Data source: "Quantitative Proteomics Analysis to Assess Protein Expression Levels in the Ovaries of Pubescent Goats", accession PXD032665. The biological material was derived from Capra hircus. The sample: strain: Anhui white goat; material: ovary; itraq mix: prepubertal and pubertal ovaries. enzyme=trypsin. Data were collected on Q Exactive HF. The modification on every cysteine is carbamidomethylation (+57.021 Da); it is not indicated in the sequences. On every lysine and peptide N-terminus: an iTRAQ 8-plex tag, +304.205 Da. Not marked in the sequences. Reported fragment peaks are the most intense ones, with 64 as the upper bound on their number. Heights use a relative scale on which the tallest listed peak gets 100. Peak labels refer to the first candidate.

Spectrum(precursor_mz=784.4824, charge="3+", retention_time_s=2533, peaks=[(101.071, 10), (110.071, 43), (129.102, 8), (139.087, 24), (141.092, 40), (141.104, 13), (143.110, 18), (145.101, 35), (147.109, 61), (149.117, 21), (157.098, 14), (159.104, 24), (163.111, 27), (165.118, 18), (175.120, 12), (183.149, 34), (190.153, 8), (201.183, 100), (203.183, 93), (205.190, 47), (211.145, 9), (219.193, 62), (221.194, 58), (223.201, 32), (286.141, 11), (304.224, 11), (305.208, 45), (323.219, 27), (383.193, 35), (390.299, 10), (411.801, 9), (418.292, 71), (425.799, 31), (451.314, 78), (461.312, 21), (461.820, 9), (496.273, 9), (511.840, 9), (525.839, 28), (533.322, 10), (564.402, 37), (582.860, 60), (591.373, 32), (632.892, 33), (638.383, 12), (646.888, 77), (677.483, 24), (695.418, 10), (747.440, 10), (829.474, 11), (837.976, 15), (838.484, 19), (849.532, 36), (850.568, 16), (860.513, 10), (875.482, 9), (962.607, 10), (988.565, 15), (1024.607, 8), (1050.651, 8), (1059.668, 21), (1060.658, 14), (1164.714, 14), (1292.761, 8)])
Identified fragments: 101.071 is Q immonium | 305.208 is intact tag | 383.193 is PIGD internal | 390.299 is a1 | 418.292 is b1 | 425.799 is b2++ | 451.314 is y1 | 461.312 is b3++ | 496.273 is PIGDI internal | 525.839 is b4++ | 564.402 is y2 | 582.860 is b5++ | 638.383 is b6-NH3++ | 646.888 is b6++ | 677.483 is y3 | 695.418 is b7++ | 829.474 is b10-NH3++ | 837.976 is b10++ | 838.484 is b10++ iso1 | 849.532 is y5 | 962.607 is y6 | 1050.651 is b4 | 1059.668 is y7 | 1164.714 is b5 | 1292.761 is b6
Peptide: LKAENQPIGDILK
Probability correct: 99%
Modifications: only the fixed ones
Intensity explained: 40%
Order not shown by the fragments: G9-D10